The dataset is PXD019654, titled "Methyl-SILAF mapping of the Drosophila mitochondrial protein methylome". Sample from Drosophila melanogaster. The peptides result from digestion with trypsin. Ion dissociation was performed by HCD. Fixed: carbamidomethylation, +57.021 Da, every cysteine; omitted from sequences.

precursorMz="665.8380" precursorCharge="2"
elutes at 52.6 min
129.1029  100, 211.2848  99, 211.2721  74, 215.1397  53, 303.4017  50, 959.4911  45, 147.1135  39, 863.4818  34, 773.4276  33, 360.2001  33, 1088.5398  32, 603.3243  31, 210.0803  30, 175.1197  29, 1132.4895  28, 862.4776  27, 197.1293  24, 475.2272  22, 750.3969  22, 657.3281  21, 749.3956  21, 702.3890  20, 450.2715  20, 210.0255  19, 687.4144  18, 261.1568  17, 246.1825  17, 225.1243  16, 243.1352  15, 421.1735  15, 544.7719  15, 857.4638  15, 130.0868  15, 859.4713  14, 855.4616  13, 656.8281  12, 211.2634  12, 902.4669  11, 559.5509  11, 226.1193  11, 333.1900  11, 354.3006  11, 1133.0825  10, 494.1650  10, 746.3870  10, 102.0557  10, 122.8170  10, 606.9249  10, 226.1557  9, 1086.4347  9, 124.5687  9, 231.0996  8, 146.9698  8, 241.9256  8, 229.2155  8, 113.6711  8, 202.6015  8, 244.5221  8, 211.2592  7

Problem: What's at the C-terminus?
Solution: It is arginine (R).

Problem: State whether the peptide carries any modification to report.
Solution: No, nothing to report.

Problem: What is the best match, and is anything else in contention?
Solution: ELEGEAVKDANR - firm, 99%

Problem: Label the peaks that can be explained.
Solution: 175.12: y1, 360.20: y3, 475.23: y4, 603.32: y5, 702.39: y6, 773.43: y7, 902.47: y8, 959.49: y9, 1088.54: y10, 544.77: y10(2+), 243.14: b2, 225.12: b2-H2O, 102.06: a1, 215.14: a2, 656.83: parent-H2O(2+), 657.33: parent-NH3(2+)